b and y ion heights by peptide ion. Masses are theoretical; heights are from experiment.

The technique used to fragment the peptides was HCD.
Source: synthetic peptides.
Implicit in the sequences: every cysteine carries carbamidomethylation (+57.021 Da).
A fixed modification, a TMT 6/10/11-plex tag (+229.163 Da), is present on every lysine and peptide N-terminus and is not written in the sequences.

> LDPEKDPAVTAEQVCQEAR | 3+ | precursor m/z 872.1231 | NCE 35
175.119	80	y1
246.156	110	y2
343.254	90	b1
375.199	10	y3
458.281	669	b2
503.257	20	y4
521.321	50	b5(2+)
578.834	999	b6(2+)
627.361	30	b7(2+)
662.879	150	b8(2+)
663.288	40	y5
684.377	40	b4
712.414	100	b9(2+)
762.356	40	y6
762.937	50	b10(2+)
798.456	40	b11(2+)
862.977	60	b12(2+)
890.415	70	y7
927.006	60	b13(2+)
965.996	40	y15(2+)
976.541	30	b14(2+)
1019.457	50	y8
1079.044	320	y17(2+)
1090.495	70	y9
1136.557	30	y18(2+)
1156.661	40	b6
1185.107	10	b17(2+)
1191.542	160	y10
1220.625	20	b18(2+)
1290.611	60	y11
1361.648	20	y12
1458.701	460	y13
1573.728	20	y14

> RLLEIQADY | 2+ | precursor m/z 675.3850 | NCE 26
182.081	50	y1
297.108	40	y2
371.245	30	b4(2+)
386.271	10	b1
427.787	30	b5(2+)
491.816	200	b6(2+)
496.204	20	y4
527.335	150	b7(2+)
584.848	999	b8(2+)
612.439	20	b3
741.482	50	b4
854.566	60	b5
982.625	80	b6
1053.662	40	b7
1168.689	40	b8

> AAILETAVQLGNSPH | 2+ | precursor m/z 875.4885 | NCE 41
156.077	999	y1
253.130	629	y2
301.207	340	b1
340.162	50	y3
372.244	649	b2
454.204	10	y4
485.328	639	b3
511.226	60	y5
598.413	430	b4
624.310	20	y6
727.455	430	b5
828.503	320	b6
899.540	300	b7
998.608	140	b8
1126.667	40	b9

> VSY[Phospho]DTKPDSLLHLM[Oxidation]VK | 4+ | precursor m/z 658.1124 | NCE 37
329.239	250	b1
368.235	90	y4(2+)
376.276	749	y1
436.765	360	y5(2+)
475.344	639	y2
493.307	30	y6(2+)
593.365	50	y8(2+)
616.820	480	b6(2+)
619.374	90	y12(3+)
622.380	599	y3
632.329	250	b12(3+)
670.023	80	b13(3+)
699.405	80	y10(2+)
719.035	40	b14(3+)
722.860	519	b8(2+)
735.464	290	y4
766.376	160	b9(2+)
774.327	320	b4
822.918	410	b10(2+)
872.523	90	y5
879.460	999	b11(2+)
947.989	70	b12(2+)